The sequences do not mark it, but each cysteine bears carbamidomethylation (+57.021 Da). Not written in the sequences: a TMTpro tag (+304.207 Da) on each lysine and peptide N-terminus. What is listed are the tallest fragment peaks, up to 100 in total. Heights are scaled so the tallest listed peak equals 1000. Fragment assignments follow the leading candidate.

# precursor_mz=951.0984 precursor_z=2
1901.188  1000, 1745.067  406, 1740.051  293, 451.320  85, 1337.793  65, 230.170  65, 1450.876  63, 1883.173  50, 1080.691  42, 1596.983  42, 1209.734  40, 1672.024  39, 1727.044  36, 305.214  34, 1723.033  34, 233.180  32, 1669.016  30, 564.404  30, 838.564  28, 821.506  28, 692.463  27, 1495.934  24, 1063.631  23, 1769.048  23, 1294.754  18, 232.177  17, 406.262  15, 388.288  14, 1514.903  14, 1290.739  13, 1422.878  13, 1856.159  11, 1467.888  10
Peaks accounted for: intact tag = 305.214, b1 = 406.262, y1 = 451.320, y2 = 564.404, y3 = 692.463, y4 = 821.506, b2 = 838.564, y6 = 1063.631, b4 = 1080.691, b5 = 1209.734, b6 = 1337.793, a7 = 1422.878, b7 = 1450.876, y7 = 1495.934, parent = 1901.188
Candidates:
1. TKLEEQLK | almost certain, 99%
Modifications: only the fixed ones
Monoisotopic mass: 1900.1815 Da
Precursor mass error: +0.4 ppm
Share of listed intensity explained: 57%
Bond coverage: 6 of 7
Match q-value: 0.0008
From protein: GrpE protein homolog (GRPEL1, A0A9F2QV15)
Order not fixed by the main ion series: L3-E4

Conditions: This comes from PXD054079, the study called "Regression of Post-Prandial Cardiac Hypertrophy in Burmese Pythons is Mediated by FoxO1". Species of origin: Python bivittatus. Recorded for this sample: material: heart ventricle tissue; mixed: pooled feeding timepoints (TMT multiplex). Digestion protease: trypsin. Spectra were acquired on Q Exactive HF-X. Multiply charged fragments may be listed at their singly charged m/z, since the data were charge-deconvoluted.